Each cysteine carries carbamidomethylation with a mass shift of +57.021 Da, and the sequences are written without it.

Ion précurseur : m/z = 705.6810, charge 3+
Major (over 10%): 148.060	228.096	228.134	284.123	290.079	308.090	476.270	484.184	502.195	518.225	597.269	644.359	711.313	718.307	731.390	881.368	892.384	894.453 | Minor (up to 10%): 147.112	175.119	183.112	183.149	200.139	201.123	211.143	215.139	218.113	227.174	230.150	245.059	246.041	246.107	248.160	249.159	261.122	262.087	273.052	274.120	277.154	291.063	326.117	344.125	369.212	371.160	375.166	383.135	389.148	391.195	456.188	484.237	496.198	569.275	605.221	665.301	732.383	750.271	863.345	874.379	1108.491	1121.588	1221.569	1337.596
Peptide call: ISEDCLYLNIYSPADLTK
Probability correct: 0.99
Modified residues: only the fixed ones; Calculated monoisotopic mass: 2114.0242 Da; Explained intensity: 37%; Order taken from the database: I1-S2, E3-C5, P13-A14, D15-L16
Ion assignments: 147.112 = y1+; 183.112 = b2-H2O+; 201.123 = b2+; 230.150 = y2-H2O+; 248.160 = y2+; 284.123 = PAD internal; 389.148 = DCL internal; 391.195 = YLN internal; 476.270 = y4+; 605.221 = b5+; 644.359 = y6+; 718.307 = b6+; 731.390 = y7+; 881.368 = b7+; 894.453 = y8+; 1108.491 = b9+; 1121.588 = y10+; 1221.569 = b10+

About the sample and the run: Proteins were cut into peptides with trypsin. MS instrument: Q Exactive Plus.